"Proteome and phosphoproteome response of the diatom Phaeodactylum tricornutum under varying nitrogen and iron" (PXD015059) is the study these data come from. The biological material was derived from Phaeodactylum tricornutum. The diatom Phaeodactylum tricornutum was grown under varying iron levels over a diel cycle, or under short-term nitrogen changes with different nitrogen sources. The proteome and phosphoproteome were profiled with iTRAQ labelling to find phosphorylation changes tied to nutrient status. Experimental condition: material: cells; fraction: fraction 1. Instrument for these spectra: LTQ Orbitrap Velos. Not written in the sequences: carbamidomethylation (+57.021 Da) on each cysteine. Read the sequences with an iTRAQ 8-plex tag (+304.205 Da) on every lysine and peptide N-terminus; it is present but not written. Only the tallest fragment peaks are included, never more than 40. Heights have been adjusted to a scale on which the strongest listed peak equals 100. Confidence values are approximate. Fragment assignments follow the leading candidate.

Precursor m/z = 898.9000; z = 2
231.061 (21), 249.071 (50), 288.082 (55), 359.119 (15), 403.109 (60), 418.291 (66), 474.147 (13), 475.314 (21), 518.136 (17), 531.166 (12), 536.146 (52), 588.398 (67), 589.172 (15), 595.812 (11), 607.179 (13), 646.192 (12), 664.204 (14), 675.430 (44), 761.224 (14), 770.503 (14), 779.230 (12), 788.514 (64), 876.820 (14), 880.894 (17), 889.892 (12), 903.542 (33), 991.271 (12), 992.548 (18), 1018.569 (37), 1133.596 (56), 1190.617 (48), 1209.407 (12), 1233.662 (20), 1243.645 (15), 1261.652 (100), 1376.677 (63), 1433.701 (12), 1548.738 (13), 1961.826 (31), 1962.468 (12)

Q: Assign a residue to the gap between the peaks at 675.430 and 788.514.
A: The gap equals 113.084 and corresponds to leucine or isoleucine (L/I), which has a residue mass of 113.084.

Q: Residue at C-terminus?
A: Residue: aspartate (D).

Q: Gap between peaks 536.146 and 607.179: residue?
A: The spacing of 71.033 matches alanine (A), whose residue mass is 71.037.

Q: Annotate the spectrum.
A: 249.07 [y2+], 536.15 [y5+], 607.18 [y6+], 664.20 [y7+], 779.23 [y8+], 1209.41 [y12+], 418.29 [b1+], 475.31 [b2+], 588.40 [b3+], 675.43 [b4+], 788.51 [b5+], 903.54 [b6+], 1018.57 [b7+], 1133.60 [b8+], 1190.62 [b9+], 1261.65 [b10+], 1376.68 [b11+], 1433.70 [b12+], 1548.74 [b13+], 231.06 [y2-H2O+], 403.11 [y4-H2O+], 518.14 [y5-H2O+], 589.17 [y6-H2O+], 646.19 [y7-H2O+], 761.22 [y8-H2O+], 991.27 [y10-H2O+], 770.50 [b5-H2O+], 1243.65 [b10-H2O+], 1233.66 [a10+], 889.89 [precursor-H2O++], 288.08 [int(DDG)], 359.12 [int(DDGA)]

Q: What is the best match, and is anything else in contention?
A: LGLSIDDDGADGDDD (confident)

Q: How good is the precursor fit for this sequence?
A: Theoretical m/z = 898.9024, thus error = -2.7 ppm.

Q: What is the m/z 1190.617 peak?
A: m/z 1190.617 is assigned as b9+, that is, the first 9 residues (LGLSIDDDG), charge 1+.

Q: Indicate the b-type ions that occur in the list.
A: b1, b2, b3, b4, b5, b6, b7, b8, b9, b10, b11, b12 and b13.